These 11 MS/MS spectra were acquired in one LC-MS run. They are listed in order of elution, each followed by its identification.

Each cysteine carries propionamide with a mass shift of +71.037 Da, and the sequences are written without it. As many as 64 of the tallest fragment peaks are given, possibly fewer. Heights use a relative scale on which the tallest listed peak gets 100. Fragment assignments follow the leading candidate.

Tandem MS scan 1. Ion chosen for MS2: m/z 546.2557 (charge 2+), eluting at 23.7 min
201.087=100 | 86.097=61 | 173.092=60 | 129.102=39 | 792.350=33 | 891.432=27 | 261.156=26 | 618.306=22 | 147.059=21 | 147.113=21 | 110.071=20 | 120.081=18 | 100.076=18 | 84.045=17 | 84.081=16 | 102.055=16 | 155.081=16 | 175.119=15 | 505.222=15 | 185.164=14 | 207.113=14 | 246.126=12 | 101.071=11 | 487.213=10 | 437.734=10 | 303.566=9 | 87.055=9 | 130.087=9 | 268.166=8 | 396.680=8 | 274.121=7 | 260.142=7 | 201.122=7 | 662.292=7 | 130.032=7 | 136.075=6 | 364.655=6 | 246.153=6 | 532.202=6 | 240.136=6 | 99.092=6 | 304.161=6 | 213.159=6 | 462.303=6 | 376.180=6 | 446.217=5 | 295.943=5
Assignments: 84.045 is immonium E-H2O | 84.081 is immonium K-NH3 | 86.097 is immonium L/I | 87.055 is immonium N | 102.055 is immonium E | 129.102 is y1-H2O | 130.087 is y1-NH3 | 147.113 is y1 | 173.092 is a2 | 201.087 is b2 | 246.126 is internal VC-CO | 261.156 is y2 | 274.121 is internal VC | 376.180 is y3 | 396.680 is y6++ | 446.217 is y7++ | 487.213 is y4-H2O | 505.222 is y4 | 532.202 is internal CIEN[Deamidated] | 618.306 is y5 | 792.350 is y6 | 891.432 is y7
Proposed sequence: AEVCIEN[Deamidated]NK [good]; AEVCIENN[Deamidated]K [speculative]
The site of the modification is ambiguous.
Formula: C44H74N12O18S | Protein: Filamin B (FLNB, E1BKX7)

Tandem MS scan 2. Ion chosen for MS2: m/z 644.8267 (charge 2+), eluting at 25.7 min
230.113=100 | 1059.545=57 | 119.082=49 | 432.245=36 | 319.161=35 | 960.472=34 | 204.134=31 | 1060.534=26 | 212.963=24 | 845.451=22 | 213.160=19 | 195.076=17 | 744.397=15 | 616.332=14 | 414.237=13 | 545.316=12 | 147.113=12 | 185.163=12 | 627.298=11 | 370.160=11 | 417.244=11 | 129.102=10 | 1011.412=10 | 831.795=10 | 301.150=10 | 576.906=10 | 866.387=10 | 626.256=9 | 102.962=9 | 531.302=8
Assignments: 230.113 is b2 | 301.150 is internal TQA | 417.244 is y3 | 744.397 is y6 | 845.451 is y7 | 960.472 is y8 | 1059.545 is y9
Proposed sequence: TQVDTQAQQ[Deamidated]LR [good]; TQVDTQAQ[Deamidated]QLR [speculative]
The site of the modification is ambiguous.
Formula: C52H89N17O21 | Protein: Apolipoprotein A-IV (APOA4, Q32PJ2)

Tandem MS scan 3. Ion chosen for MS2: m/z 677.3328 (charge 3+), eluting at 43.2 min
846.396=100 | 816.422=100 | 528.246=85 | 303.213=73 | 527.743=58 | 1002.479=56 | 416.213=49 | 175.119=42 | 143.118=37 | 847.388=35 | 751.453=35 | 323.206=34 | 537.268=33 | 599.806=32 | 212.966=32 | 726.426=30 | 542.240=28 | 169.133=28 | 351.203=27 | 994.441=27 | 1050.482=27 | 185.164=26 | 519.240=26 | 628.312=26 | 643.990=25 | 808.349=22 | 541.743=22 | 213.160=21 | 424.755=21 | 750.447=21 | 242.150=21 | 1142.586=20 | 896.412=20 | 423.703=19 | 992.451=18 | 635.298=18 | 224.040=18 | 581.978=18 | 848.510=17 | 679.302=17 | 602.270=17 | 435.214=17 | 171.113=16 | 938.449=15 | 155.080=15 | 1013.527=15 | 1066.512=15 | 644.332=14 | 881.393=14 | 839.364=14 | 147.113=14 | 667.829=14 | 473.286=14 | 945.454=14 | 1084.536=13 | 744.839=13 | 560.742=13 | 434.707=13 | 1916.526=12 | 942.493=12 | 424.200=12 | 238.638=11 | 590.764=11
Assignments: 143.118 is a2 | 147.113 is y1 | 171.113 is b2 | 242.150 is b3 | 416.213 is y4 | 423.703 is y8++ | 602.270 is y6 | 846.396 is y8 | 945.454 is y9 | 1066.512 is b11-H2O | 1084.536 is b11
Proposed sequence: GIAADKPSENTVPFGEPGDK picked at isotope +1 [good]
Formula: C88H137N23O32

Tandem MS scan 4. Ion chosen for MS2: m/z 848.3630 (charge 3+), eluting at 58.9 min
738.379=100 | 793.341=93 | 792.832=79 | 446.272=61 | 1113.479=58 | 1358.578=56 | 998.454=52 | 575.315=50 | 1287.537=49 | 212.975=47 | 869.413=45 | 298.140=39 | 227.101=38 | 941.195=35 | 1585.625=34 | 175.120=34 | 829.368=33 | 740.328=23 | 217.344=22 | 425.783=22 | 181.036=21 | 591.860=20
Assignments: 175.120 is y1 | 227.101 is internal EP | 298.140 is internal AEP | 446.272 is y4 | 575.315 is y5 | 738.379 is y6 | 740.328 is b7-H2O | 792.832 is y13++ | 793.341 is y13++ M+1 | 829.368 is b8 | 869.413 is y7 | 998.454 is y8 | 1113.479 is y9 | 1287.537 is y10 | 1358.578 is y11
Proposed sequence: EGENTQVAEPEACDEMYESLAR picked at isotope +1 [firm]
Formula: C103H160N28O43S2 | Protein: Ubiquinol-cytochrome c reductase complex assembly factor 2 (UQCC2, Q3SZ13)

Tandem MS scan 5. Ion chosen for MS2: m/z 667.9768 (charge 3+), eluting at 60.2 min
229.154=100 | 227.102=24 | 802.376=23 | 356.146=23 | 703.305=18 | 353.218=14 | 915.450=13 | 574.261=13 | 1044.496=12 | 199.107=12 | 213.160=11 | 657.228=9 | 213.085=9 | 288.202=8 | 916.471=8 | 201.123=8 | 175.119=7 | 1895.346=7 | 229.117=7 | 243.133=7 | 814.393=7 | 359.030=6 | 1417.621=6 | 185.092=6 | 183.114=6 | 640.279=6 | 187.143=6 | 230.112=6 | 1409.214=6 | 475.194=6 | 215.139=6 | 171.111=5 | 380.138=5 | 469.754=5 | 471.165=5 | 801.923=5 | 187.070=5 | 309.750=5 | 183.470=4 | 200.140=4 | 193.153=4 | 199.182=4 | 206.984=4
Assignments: 185.092 is internal DP-CO | 187.070 is internal GE | 199.107 is internal PE-CO | 201.123 is internal VE-CO | 213.085 is internal DP | 213.160 is internal VL | 215.139 is internal LE-CO | 227.102 is internal PE | 229.117 is internal VE | 229.154 is y2 | 243.133 is internal LE | 356.146 is internal PEE | 475.194 is b4 | 574.261 is b5 | 703.305 is b6 | 802.376 is b7 | 915.450 is b8 | 1044.496 is b9
Proposed sequence: SYSHVEVLEAGEDPEEPL picked at isotope +2 [good]
Formula: C87H130N20O34 | Protein: Malonyl-CoA-acyl carrier protein transacylase, mitochondrial (MCAT, E1BPG0)

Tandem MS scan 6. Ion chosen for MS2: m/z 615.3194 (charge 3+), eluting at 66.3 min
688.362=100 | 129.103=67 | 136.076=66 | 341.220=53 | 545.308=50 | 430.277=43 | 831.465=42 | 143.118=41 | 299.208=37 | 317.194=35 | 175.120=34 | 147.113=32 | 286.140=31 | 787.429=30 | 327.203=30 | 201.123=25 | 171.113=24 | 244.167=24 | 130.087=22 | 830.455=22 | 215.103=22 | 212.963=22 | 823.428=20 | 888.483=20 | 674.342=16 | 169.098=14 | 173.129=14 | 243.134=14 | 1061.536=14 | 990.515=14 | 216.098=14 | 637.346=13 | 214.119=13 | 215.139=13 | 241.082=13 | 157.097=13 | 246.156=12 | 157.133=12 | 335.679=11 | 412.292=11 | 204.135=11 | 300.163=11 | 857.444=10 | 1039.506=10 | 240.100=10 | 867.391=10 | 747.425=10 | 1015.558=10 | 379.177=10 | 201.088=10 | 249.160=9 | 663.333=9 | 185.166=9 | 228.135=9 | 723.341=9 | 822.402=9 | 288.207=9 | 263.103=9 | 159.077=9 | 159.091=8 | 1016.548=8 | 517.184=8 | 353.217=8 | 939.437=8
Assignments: 129.103 is a2 | 157.097 is b2 | 175.120 is y1 | 214.119 is b3 | 246.156 is y2 | 299.208 is a4 | 300.163 is y3-NH3 | 317.194 is y3 | 327.203 is b4 | 335.679 is y6-H2O++ | 430.277 is y4 | 545.308 is y5 | 688.362 is y6 | 787.429 is y7 | 888.483 is y8 | 939.437 is b10-NH3 | 1039.506 is b11-H2O
Proposed sequence: GVGIISEGNETVE[Methyl]DIAAR [good]
Formula: C77H130N22O30

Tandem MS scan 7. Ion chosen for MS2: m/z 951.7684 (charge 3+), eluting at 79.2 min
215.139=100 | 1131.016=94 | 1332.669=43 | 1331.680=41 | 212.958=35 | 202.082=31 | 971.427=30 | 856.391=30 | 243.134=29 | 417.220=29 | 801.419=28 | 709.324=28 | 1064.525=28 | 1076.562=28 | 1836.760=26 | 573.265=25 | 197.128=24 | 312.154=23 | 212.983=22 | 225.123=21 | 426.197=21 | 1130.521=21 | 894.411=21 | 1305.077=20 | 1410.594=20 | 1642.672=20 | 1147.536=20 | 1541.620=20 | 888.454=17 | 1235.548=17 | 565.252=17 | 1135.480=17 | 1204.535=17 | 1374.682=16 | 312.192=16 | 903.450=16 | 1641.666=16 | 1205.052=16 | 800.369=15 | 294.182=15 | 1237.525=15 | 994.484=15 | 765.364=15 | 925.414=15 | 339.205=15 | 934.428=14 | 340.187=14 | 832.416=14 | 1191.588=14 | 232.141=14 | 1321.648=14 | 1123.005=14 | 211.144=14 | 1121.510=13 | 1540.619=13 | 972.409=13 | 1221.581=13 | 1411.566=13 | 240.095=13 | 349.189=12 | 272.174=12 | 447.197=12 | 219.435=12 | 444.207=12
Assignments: 215.139 is a2 | 225.123 is b2-H2O | 232.141 is y2 | 243.134 is b2 | 294.182 is internal PTL-H2O | 312.154 is b3-H2O | 312.192 is internal PTL | 417.220 is y4 | 426.197 is b4-H2O | 444.207 is b4 | 573.265 is b5-H2O | 709.324 is y6 | 856.391 is y7 | 971.427 is y8 | 1121.510 is y19-H2O++ | 1130.521 is y19++ | 1131.016 is y19++ M+1 | 1235.548 is y10 | 1237.525 is b21-NH3++ | 1540.619 is y12 | 1541.620 is y12 M+1 | 1641.666 is y13 | 1642.672 is y13 M+1
Proposed sequence: EISNFPTLIGHTMCTYDFYEGQGR picked at isotope +3 [good]
Formula: C126H184N32O40S2 | Protein: Uridine phosphorylase (UPP2, A0AAF6DLQ4)

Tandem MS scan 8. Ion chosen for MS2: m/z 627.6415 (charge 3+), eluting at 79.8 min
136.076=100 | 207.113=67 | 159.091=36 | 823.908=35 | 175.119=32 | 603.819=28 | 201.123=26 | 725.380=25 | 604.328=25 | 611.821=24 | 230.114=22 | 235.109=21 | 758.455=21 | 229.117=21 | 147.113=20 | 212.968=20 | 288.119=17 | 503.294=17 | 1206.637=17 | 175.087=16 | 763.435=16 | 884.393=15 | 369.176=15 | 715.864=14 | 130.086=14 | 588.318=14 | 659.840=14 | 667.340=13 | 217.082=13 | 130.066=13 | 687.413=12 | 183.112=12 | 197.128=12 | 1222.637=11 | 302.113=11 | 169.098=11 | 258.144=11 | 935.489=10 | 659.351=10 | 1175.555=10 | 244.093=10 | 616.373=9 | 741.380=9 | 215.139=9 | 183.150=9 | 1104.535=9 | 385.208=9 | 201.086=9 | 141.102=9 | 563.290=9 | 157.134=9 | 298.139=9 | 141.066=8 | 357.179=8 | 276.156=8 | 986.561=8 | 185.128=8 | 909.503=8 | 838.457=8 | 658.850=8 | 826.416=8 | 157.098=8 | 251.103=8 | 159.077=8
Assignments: 136.076 is immonium Y | 175.119 is y1 | 369.176 is internal PSPS | 385.208 is internal SPSL | 588.318 is y5 | 603.819 is y11++ | 725.380 is y6 | 826.416 is y16++ | 838.457 is y7 | 1206.637 is y11
Proposed sequence: GGGGGPAYGPSPSLHAREGR picked at isotope +1 [good]
Formula: C79H122N28O26 | Protein: Msx2-interacting protein (SPEN, F1MRK2)

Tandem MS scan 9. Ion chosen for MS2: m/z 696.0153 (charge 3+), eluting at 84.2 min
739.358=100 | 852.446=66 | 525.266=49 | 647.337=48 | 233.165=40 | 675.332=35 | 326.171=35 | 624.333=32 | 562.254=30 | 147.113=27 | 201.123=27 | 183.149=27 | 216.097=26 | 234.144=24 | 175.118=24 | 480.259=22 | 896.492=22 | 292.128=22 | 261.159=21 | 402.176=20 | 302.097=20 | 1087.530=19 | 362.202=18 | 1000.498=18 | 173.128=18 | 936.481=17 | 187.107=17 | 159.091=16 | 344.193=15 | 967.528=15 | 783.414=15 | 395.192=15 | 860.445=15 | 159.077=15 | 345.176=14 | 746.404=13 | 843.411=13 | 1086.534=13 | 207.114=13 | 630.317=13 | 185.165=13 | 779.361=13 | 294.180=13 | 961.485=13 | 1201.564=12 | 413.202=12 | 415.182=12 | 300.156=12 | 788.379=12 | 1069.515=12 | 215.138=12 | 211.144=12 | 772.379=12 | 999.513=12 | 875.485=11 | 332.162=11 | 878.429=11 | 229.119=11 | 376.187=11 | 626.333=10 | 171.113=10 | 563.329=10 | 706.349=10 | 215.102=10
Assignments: 147.113 is y1 | 183.149 is internal LP-CO | 187.107 is internal DV-CO | 201.123 is internal LN[Deamidated]-CO | 211.144 is internal LP | 215.102 is internal DV | 216.097 is internal QS | 229.119 is internal LN[Deamidated] | 233.165 is a2 | 234.144 is y2 | 261.159 is b2 | 292.128 is internal YQ | 300.156 is internal GEL | 302.097 is internal N[Deamidated]GE | 326.171 is internal PLD | 344.193 is y3-H2O | 345.176 is y3-NH3 | 362.202 is y3 | 376.187 is b3 | 413.202 is internal PLDS | 415.182 is internal LN[Deamidated]GE | 525.266 is y4 | 562.254 is b5 | 624.333 is y5 | 647.337 is a6 | 675.332 is b6 | 706.349 is y12++ | 739.358 is y6 | 772.379 is b7 | 852.446 is y7 | 961.485 is y17-NH3++ | 999.513 is y8 | 1000.498 is b9 | 1069.515 is b10-H2O | 1086.534 is y9 | 1087.530 is b10 | 1201.564 is y10
Proposed sequence: FLN[Deamidated]GELPLDSFIDVYQSK [firm]
Formula: C97H144N20O31 | Protein: VPS37B subunit of ESCRT-I (VPS37B, A0A3Q1NLW9)

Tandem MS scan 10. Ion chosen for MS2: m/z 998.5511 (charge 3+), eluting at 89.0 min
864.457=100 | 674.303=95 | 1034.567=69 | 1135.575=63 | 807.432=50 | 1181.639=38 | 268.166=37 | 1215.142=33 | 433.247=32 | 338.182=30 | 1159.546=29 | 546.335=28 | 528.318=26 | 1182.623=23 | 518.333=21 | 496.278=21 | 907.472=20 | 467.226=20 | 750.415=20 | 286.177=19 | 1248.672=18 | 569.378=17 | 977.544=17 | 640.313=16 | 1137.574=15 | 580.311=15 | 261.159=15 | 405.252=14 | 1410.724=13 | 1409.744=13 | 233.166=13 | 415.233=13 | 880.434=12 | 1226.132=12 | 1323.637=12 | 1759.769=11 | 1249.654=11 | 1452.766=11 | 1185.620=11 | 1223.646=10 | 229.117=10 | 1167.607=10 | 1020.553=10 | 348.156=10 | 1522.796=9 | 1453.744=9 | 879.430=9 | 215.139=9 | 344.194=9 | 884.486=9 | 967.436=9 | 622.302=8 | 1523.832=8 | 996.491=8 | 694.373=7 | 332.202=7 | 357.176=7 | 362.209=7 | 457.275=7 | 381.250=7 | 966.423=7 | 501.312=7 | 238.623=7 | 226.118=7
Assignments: 215.139 is internal TL | 229.117 is internal ID | 233.166 is internal LF-CO | 261.159 is internal LF | 268.166 is b3-H2O | 286.177 is b3 | 338.182 is y2 | 362.209 is internal TLF | 381.250 is internal PGII | 405.252 is a4 | 415.233 is b4-H2O | 433.247 is b4 | 467.226 is y3 | 496.278 is internal PGIID | 518.333 is a5 | 528.318 is b5-H2O | 546.335 is b5 | 580.311 is y4 | 750.415 is y6 | 807.432 is y7 | 864.457 is y8 | 884.486 is b9 | 977.544 is y9 | 1020.553 is b11-H2O | 1034.567 is y10 | 1167.607 is b12-H2O | 1185.620 is b12 | 1409.744 is y27++ | 1452.766 is b15
Proposed sequence: ATLFLPPGSGPFPGIIDIYGIGGGLLEYR picked at isotope +3 [good]
Formula: C143H216N32O38 | Protein: Acyl-CoA thioesterase 6 (LOC512541, E1BBG0)

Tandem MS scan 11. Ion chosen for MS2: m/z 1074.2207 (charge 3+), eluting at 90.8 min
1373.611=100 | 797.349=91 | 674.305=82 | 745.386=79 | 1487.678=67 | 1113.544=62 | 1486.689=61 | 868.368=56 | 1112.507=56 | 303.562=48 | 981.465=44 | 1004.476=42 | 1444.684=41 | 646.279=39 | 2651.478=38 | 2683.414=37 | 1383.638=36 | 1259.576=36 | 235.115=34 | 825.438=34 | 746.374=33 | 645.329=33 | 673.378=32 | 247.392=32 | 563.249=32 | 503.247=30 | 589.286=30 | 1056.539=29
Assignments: 563.249 is y5 | 645.329 is b12-H2O++ | 745.386 is b14-H2O++ | 797.349 is y7 | 868.368 is y8 | 981.465 is y9 | 1112.507 is y10 | 1259.576 is y11 | 1373.611 is y12 | 1486.689 is y13
Proposed sequence: LPSTHQISVEQSISLLLNFMIAAYDSEGR picked at isotope +1 [good]
Formula: C142H227N37O46S | Protein: Dystrobrevin (DTNB, A0A3Q1NJV0)

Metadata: Sample from Bos taurus. Sample details: strain: German Holstein; material: kidney cortex and medulla; medium: total mixed ration, 15% crude protein. The sample was digested using trypsin. Run on Q Exactive HF.